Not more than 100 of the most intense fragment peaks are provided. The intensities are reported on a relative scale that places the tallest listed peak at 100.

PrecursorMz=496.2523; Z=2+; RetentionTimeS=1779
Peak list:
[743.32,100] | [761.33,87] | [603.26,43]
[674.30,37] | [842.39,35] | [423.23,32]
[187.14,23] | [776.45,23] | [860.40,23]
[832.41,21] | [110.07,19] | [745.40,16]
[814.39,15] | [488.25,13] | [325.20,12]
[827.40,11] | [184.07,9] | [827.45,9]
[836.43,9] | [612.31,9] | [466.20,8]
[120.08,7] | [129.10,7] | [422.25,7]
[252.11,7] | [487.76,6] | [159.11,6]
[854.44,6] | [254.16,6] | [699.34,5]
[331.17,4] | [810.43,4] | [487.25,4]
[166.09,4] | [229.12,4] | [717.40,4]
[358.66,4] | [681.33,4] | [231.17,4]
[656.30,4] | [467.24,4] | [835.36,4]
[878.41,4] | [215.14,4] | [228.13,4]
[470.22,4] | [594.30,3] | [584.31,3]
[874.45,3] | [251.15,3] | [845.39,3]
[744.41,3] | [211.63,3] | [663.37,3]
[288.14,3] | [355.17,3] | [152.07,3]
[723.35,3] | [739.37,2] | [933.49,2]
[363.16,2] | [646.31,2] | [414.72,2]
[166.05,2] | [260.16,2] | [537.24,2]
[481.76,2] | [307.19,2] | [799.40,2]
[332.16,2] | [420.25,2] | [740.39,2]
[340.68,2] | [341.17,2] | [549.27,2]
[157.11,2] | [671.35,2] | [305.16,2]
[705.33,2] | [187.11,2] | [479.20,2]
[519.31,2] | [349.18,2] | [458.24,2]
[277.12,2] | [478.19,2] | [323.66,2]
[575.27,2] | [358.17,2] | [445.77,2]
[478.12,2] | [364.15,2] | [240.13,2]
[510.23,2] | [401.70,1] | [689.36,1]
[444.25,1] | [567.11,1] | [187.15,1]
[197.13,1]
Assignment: HNVDHASVL
Chance of being right: 99%
Mods: none
Theoretical neutral mass: 990.4883 Da
Error: +1.8 ppm
Intensity explained: 53%
Source protein: SCL-interrupting locus protein (STIL, Q15468)
Protein positions: 1020-1028
Protein's organism: Homo sapiens
Neutral mass: 990.490 Da
Stretches of unproven order: V3-D4
Fragment ions:
| m/z | ion |
|---|---|
| 231.17 | y2 |
| 740.39 | y7 |
| 854.44 | y8 |
| 252.11 | b2 |
| 466.20 | b4 |
| 603.26 | b5 |
| 674.30 | b6 |
| 761.33 | b7 |
| 860.40 | b8 |
| 836.43 | y8-H2O |
| 656.30 | b6-H2O |
| 743.32 | b7-H2O |
| 842.39 | b8-H2O |
| 575.27 | a5 |
| 646.31 | a6 |
| 832.41 | a8 |
| 487.25 | prec-H2O^2+ |
| 159.11 | internal SV-CO |
| 187.11 | internal SV |
| 110.07 | imm(H) |
Looks chimeric with: RSSPPSSQF [z=2] - y1 166.09, b3 331.17, b6 612.31, b7 699.34, b8 827.40

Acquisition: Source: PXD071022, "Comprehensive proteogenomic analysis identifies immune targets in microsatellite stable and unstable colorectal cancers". The biological source of the sample is Homo sapiens. Recorded for this sample: material: primary tumor tissue (colon); clinical group: colorectal adenocarcinoma; extract: HLA class I peptides (W6/32 immunoprecipitation). The analysis was done without digesting the sample with a protease. Acquisition instrument: Orbitrap Ascend.